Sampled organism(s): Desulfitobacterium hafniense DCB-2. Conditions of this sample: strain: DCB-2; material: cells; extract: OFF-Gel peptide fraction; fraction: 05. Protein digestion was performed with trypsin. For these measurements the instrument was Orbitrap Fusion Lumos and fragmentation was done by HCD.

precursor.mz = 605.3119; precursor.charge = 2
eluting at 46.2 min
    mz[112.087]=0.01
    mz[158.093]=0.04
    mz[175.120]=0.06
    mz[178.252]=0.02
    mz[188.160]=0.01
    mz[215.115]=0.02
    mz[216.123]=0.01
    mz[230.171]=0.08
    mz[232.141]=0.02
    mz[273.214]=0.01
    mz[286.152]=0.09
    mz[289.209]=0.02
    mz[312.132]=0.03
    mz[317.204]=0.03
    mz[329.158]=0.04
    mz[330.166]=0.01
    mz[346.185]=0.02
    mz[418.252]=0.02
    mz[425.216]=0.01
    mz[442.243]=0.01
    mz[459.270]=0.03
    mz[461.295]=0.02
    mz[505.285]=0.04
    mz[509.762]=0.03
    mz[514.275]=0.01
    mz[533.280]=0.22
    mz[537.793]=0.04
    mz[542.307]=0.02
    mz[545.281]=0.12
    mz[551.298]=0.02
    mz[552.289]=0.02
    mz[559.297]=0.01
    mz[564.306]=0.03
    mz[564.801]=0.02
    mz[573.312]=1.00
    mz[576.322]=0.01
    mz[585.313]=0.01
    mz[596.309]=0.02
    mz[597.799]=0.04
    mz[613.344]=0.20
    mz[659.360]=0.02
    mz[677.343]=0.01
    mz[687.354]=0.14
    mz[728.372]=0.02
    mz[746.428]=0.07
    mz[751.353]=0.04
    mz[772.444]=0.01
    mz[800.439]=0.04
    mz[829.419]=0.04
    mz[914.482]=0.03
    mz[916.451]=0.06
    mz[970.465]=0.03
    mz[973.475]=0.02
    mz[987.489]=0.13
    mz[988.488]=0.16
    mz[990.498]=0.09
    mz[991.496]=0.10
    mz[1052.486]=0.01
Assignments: y1 175.12 | y2 232.14 | y3 346.19 | y4 459.27 | y6 677.34 | b1 317.20 | b2 418.25 | b3 533.28 | b5 751.35 | y1-17 158.09 | y2-17 215.12 | y3-17 329.16 | y4-17 442.24 | y5-64 542.31 | y6-64 613.34 | y7-64 728.37 | y8-64 829.42 | b5-64 687.35 | b6-64 800.44 | b7-64 914.48 | a1 289.21 | a3 505.29 | precursor-64^2 573.31 | precursor-18^2 596.31 | Imm-R-17 112.09 | whole tag 230.17
Peptide: [TMT6plex]-STDAM[Oxidation]INGR, 0.99
Modified residues: a TMT 6/10/11-plex tag on the N-terminus and oxidation on M5
Chemical formula: C45[13C]4H85N14[15N]O18S
Error: +5.8 ppm
Share of listed intensity explained: 64%
Observed mass: 1208.609 Da